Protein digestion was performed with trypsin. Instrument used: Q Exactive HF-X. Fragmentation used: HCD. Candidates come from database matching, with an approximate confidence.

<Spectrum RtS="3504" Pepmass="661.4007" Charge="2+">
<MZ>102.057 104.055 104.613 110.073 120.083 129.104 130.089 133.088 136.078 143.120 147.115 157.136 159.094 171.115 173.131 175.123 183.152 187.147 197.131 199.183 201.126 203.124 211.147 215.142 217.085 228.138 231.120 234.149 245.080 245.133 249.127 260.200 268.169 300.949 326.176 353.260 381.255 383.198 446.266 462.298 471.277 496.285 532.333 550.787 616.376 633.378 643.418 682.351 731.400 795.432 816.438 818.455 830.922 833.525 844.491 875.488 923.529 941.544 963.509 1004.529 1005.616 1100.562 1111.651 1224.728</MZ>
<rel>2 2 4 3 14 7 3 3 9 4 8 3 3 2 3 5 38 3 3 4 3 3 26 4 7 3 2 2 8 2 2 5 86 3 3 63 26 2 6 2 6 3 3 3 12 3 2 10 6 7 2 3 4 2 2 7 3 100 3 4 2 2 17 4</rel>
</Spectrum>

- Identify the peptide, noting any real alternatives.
  1. PLGIPIDGLGEIK	firm, 99%

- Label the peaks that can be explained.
  - 102.057: immonium E
- 129.104: y1-18
- 130.089: y1-17
- 143.120: int. LG-28
- 147.115: y1
- 171.115: int. LG
- 183.152: a2
- 211.147: b2
- 228.138: int. GLG
- 260.200: y2
- 268.169: b3
- 326.176: int. PID
- 353.260: a4
- 381.255: b4
- 383.198: int. PIDG
- 446.266: y4
- 471.277: y9(2+)
- 496.285: int. PIDGL
- 616.376: y6
- 731.400: y7
- 844.491: y8
- 923.529: y9-18
- 941.544: y9
- 1111.651: y11
- 1224.728: y12

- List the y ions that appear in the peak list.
  y1, y2, y4, y6, y7, y8, y9, y11 and y12.

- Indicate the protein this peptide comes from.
  ATP synthase subunit alpha (atpA, A0A1D2K0N9, Brochothrix thermosphacta), residues 110 to 122.

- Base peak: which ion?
  The ion y9 gives the peak at m/z 941.544; it corresponds to the last 9 residues (PIDGLGEIK), charge 1+.

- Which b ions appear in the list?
  b2, b3 and b4.